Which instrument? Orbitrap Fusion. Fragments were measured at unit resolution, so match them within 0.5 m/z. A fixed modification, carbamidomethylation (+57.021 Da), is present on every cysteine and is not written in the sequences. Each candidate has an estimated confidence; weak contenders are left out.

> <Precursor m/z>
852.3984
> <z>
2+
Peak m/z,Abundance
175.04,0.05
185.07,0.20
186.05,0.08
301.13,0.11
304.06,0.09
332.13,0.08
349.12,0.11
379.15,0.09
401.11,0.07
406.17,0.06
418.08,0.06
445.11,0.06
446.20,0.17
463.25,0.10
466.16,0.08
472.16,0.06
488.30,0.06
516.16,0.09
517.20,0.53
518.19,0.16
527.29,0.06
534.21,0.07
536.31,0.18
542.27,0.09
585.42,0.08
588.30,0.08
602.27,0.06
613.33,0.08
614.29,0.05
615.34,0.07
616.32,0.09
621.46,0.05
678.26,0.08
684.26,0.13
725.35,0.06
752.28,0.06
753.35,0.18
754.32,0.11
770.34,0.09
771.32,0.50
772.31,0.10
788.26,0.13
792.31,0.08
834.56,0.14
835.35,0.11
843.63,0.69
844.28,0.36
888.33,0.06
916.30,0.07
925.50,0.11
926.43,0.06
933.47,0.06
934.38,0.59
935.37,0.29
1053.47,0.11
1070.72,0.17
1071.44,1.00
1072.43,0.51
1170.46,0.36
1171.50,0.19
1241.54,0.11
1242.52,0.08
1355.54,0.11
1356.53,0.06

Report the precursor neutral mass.
Taking the proton mass 1.00728 off the m/z and then multiplying by 2 gives 1702.782 Da.

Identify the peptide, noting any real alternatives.
QGYNAVHYSAAYGHR(+10)
P(correct): 99%

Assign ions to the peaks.
185.07 [y1], 186.05 [b2], 304.06 [y2-H2O], 332.13 [b3-NH3], 349.12 [b3], 379.15 [y3], 445.11 [b4-H2O], 446.20 [b4-NH3], 463.25 [b4], 516.16 [b5-H2O], 517.20 [b5-NH3], 518.19 [b5-NH3 iso1], 527.29 [y9-H2O²⁺], 534.21 [b5], 536.31 [y9²⁺], 542.27 [y4], 613.33 [y5], 615.34 [b6-H2O], 616.32 [b6-NH3], 621.46 [y11²⁺], 678.26 [y12²⁺], 684.26 [y6], 752.28 [b7-H2O], 753.35 [y7-H2O or b7-NH3], 770.34 [b7], 771.32 [y7], 772.31 [y7 iso1], 788.26 [y14²⁺], 843.63 [parent-H2O²⁺], 844.28 [parent-NH3²⁺], 933.47 [b8], 934.38 [y8], 935.37 [y8 iso1], 1053.47 [y9-H2O], 1071.44 [y9], 1072.43 [y9 iso1], 1170.46 [y10], 1171.50 [y10 iso1], 1241.54 [y11], 1242.52 [y11 iso1], 1355.54 [y12], 1356.53 [y12 iso1]

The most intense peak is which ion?
That's y9 at m/z 1071.44, in other words the last 9 residues (HYSAAYGHR), charge 1+.

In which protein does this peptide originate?
Serine/threonine-protein phosphatase 6 regulatory ankyrin repeat subunit A (ANKRD28, O15084), residues 504 to 518.